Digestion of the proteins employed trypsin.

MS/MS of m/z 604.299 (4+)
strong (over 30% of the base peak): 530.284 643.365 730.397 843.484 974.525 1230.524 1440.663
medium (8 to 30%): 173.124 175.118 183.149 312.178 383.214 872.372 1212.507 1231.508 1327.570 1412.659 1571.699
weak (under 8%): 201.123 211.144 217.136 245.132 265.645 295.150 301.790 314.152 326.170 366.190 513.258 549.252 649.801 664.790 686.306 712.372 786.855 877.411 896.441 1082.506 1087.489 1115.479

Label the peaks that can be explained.
mz,ion
175.12,y1
183.15,internal PI-CO
201.12,internal LS
211.14,internal PI
217.14,internal IM-CO
245.13,internal IM
265.65,y4 2+
295.15,y2-NH3
312.18,y2
326.17,internal DPI
366.19,y3-NH3
383.21,y3
513.26,y4-NH3
530.28,y4
549.25,b10-H2O 2+
643.37,y5
730.40,y6
843.48,y7
877.41,b16-H2O 2+
974.53,y8
1212.51,b11-H2O
1230.52,b11
1327.57,b12
1412.66,a13
1440.66,b13
1571.70,b14

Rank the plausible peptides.
DDKGEGEREVDPIMLSIFAHR
Assignment confidence: near certain
Other contenders: none

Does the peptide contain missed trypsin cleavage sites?
The enzyme failed to cut after K3 and R8, giving a count of 2.

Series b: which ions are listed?
b11, b12, b13 and b14.